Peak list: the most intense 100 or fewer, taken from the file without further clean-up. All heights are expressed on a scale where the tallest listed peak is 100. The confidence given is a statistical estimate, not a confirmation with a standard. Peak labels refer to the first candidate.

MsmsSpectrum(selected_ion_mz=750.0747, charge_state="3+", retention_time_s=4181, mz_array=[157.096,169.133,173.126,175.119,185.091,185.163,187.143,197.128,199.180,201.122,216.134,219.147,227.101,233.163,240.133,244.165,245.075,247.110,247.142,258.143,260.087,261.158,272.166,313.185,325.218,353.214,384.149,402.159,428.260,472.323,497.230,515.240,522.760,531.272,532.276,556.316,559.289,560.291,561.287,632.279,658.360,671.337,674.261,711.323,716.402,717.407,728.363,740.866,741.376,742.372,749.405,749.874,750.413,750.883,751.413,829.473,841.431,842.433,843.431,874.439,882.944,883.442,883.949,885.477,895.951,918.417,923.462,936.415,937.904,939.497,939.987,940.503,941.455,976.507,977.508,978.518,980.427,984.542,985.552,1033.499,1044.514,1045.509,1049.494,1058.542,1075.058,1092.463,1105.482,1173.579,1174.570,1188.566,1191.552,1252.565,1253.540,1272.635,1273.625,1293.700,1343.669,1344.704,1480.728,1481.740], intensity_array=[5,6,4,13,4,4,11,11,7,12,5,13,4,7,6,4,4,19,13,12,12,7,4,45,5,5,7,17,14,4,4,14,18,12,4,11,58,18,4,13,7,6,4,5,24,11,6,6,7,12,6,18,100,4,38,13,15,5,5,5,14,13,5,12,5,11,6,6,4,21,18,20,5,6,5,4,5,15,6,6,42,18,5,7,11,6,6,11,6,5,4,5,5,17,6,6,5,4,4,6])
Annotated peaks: y1+ at 175.119, y7+ at 716.402, y8+ at 829.473, y10+ at 1058.542, y11+ at 1173.579, y12+ at 1272.635, y13+ at 1343.669, y14+ at 1480.728, y14++ at 740.866, y17++ at 882.944, y18++ at 939.497, y21++ at 1075.058, b2+ at 157.096, b3+ at 258.143, y17-NH3++ at 874.439, b3-H2O+ at 240.133, b4-H2O+ at 353.214, y7+ isotope at 717.407, y17++ isotope at 883.442, y17++ 2nd isotope at 883.949, y14+ isotope at 1481.740
Proposed peptides:
1. VGTILGQVHAVDNDLGTNGLVR | 99%
Formula: C96H162N30O32
Explained intensity: 19%
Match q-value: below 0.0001

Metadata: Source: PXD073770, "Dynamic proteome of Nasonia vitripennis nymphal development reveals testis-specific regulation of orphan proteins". The sample was obtained from Nasonia vitripennis. Peptides were generated by digestion with trypsin. Data were collected on Q Exactive HF.